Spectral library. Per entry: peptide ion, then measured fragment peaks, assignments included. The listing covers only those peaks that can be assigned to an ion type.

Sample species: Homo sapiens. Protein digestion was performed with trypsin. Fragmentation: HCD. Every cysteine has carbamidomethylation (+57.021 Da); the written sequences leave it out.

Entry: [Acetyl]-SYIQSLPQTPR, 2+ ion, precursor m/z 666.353
136.0760 / 12 (immonium Y), 175.1193 / 3 (y1), 198.0878 / 4 (internal-QS-H2O), 216.0983 / 4 (internal-QS), 226.1187 / 3 (internal-PQ)
242.1502 / 10 (internal-IQ), 255.1460 / 3 (y2-NH3), 265.1187 / 36 (a2), 272.1721 / 11 (y2), 275.1030 / 49 (b2-H2O)
293.1135 / 23 (b2), 299.6689 / 4 (y5^2), 311.1720 / 10 (internal-IQS-H2O), 327.1675 / 5 (internal-PQT), 329.1831 / 4 (internal-IQS)
373.2208 / 4 (y3), 388.1870 / 14 (b3-H2O), 405.2133 / 2 (internal-YIQ), 406.1979 / 2 (b3), 454.7509 / 7 (y8-H2O^2)
501.2819 / 3 (y4), 580.3192 / 2 (y5-H2O), 581.3050 / 6 (y5-NH3), 598.3320 / 100 (y5), 603.2769 / 6 (b5-H2O)
621.2887 / 2 (b5), 711.4149 / 17 (y6), 780.4335 / 1 (y7-H2O), 798.4476 / 56 (y7), 908.4949 / 6 (y8-H2O)
909.4838 / 11 (y8-NH3), 926.5071 / 53 (y8), 1022.5673 / 2 (y9-NH3), 1039.5920 / 28 (y9)
Probability: 0.99

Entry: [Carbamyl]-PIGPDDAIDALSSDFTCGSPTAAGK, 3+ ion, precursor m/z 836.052
120.0803 / 23 (immonium F), 141.0660 / 100 (b1), 147.1124 / 13 (y1), 204.1341 / 42 (y2), 226.1543 / 28 (a2)
229.1171 / 14 (internal-ID), 254.1499 / 73 (b2), 275.1708 / 21 (y3), 286.1400 / 25 (internal-SPT), 300.1537 / 22 (internal-DAI)
305.0907 / 19 (internal-CGS), 311.1712 / 34 (b3), 328.1136 / 21 (internal-PDD), 346.2076 / 19 (y4), 385.1347 / 23 (internal-GPDD)
399.1509 / 31 (internal-PDDA), 544.3085 / 69 (y6), 627.2592 / 17 (internal-PDDAID), 631.3424 / 17 (y7), 638.2728 / 15 (b6)
688.3623 / 28 (y8), 709.3123 / 21 (b7), 848.3949 / 42 (y9), 949.4407 / 30 (y10), 1096.5043 / 16 (y11)
1193.5153 / 11 (y12-H2O), 1211.5358 / 15 (y12), 1385.6024 / 23 (y14)
Probability: 0.99